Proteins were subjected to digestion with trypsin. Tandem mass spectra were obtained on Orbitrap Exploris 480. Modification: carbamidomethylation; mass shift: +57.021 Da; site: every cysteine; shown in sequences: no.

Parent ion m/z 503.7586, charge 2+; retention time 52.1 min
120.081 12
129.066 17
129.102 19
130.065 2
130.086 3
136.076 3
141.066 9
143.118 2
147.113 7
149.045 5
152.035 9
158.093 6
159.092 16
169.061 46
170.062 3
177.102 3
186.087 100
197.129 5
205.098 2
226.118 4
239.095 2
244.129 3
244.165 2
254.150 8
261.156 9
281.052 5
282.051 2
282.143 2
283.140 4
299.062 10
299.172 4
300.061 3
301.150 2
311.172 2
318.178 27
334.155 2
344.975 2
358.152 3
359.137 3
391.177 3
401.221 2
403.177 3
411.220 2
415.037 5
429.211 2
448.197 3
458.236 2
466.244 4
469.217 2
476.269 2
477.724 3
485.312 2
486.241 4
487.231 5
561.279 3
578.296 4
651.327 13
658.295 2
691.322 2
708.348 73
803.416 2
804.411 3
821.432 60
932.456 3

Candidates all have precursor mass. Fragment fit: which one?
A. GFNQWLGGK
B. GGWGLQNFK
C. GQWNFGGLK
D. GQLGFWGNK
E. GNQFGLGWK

D. Matched b and y ions per candidate: 3 for A, 2 for B, 6 for C, 9 for D and 1 for E.

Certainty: 99%
Assignments: F immonium = 120.081, y1-H2O = 129.102, y1-NH3 = 130.086, y1 = 147.113, a2 = 158.093, W immonium = 159.092, b2-NH3 = 169.061, b2-NH3 M+1 = 170.062, internal-GF-CO = 177.102, b2 = 186.087, internal-GF = 205.098, y2-NH3 = 244.129, y2 = 261.156, b3-NH3 = 282.143, b3 = 299.172, y3-NH3 = 301.150, y3 = 318.178, internal-FW = 334.155, internal-WGN = 358.152, internal-GFW = 391.177, y7²⁺ = 411.220, internal-GFWG = 448.197, b5-NH3 = 486.241, y4-NH3 = 487.231, y5 = 651.327, y6-NH3 = 691.322, y6 = 708.348, y7-NH3 = 804.411, y7 = 821.432, y8-NH3 = 932.456